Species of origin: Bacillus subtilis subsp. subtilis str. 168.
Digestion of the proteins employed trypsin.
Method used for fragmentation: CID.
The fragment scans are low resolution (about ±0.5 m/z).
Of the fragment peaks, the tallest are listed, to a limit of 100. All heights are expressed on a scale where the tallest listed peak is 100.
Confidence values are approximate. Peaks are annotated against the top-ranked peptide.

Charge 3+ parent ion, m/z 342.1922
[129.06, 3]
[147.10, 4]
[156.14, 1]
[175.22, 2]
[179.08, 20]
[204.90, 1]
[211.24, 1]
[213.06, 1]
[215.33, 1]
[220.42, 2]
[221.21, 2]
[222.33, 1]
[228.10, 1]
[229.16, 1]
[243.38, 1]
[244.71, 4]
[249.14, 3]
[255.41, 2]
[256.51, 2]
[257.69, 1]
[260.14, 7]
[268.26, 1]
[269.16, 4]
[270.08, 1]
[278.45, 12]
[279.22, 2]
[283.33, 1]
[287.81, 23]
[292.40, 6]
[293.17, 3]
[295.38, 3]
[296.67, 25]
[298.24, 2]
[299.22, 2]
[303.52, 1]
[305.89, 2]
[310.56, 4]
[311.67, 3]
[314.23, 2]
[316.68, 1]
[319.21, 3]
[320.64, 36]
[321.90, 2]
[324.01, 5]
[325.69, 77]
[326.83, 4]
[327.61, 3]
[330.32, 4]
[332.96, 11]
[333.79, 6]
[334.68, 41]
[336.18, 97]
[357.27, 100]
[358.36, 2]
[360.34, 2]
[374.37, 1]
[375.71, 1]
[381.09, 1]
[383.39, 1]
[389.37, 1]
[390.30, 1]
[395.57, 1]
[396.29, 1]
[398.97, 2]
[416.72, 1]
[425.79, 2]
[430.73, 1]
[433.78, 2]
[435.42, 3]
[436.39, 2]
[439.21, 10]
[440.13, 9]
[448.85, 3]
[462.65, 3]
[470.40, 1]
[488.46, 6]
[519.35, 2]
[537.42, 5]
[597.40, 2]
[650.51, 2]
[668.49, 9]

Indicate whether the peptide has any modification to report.
No modification to report.

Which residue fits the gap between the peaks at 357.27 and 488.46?
Gap 131.19: methionine (M), residue mass 131.04.

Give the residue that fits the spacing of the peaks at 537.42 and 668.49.
That is a gap of 131.07, so it matches methionine (M) (residue mass 131.04).

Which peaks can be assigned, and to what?
129.06 = b2+ | 147.10 = y1+ | 179.08 = y3++ | 295.38 = y5++ | 325.69 = b7-H2O++ | 334.68 = b7++ | 336.18 = precursor-H2O+++ | 357.27 = y3+ | 358.36 = y3+ isotope | 448.85 = y8++ | 488.46 = y4+ | 537.42 = b6+ | 668.49 = b7+

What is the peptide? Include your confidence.
GAHIGTMPLK
Certainty: 0.99
Not ruled out: nothing close